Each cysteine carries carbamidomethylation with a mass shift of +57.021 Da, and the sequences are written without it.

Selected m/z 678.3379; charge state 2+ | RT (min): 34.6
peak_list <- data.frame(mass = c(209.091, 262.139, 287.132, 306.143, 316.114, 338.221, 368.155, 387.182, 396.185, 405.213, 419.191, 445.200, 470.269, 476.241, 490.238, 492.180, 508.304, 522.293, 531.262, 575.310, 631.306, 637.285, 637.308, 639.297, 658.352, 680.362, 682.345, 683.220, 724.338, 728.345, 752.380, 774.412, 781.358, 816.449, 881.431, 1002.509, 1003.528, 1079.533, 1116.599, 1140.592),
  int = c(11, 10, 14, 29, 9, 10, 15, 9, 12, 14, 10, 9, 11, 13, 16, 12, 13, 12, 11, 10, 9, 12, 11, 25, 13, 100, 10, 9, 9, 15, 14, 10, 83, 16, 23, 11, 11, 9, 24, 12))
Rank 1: YLQAVGSFGGGGSR - very strong, 99%
Mods: none
Formula: C59H90N18O19
Calculated mass: 1354.6630 Da
Precursor mass error: -1.3 ppm
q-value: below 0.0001
Peak annotations: b3 405.21, y6 490.24, y12-H2O^2 531.26, b5 575.31, y7 637.31, y8 724.34, y9 781.36, y12 1079.53

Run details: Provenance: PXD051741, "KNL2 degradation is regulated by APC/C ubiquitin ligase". This one is from Arabidopsis thaliana. The digest was prepared with trypsin. Mass spectrometer: maXis.